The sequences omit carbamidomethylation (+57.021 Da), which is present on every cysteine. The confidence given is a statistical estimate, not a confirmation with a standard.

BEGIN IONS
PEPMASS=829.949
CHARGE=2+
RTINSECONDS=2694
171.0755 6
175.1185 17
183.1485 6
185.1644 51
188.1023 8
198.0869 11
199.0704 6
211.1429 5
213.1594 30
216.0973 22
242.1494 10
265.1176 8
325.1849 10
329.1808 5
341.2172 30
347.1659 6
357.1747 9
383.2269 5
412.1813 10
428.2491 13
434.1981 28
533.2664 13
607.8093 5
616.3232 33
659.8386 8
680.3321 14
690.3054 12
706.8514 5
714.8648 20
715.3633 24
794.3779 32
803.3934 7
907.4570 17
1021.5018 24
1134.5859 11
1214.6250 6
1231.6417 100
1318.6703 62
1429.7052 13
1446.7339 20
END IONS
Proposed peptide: VIQSPLNLNFVSGDR
Posterior probability: 99%
Formula: C73H119N21O23 | Protein's organism: Nezara viridula | Neutral mass: 1657.883 Da
Fragment ions: 175.12 y1; 183.15 internal PL-CO; 185.16 a2; 188.10 internal QS-CO; 198.09 internal QS-H2O; 211.14 internal PL; 213.16 b2; 216.10 internal QS; 242.15 internal IQ; 325.18 internal PLN; 329.18 internal IQS; 341.22 b3; 347.17 y3; 428.25 b4; 434.20 y4; 533.27 y5; 607.81 y11-NH3 2+; 616.32 y11 2+; 659.84 y12 2+; 680.33 y6; 714.86 y13-H2O 2+; 715.36 y13-H2O 2+ isotope; 794.38 y7; 907.46 y8; 1021.50 y9; 1134.59 y10; 1231.64 y11; 1318.67 y12; 1429.71 y13-NH3; 1446.73 y13

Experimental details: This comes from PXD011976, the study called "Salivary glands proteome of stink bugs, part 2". The biological source of the sample is Nezara viridula. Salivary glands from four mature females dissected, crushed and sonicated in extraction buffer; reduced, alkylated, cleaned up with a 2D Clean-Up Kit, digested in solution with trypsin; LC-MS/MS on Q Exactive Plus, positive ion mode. Protease for the digest: trypsin. What were the spectra measured on? Q Exactive Plus.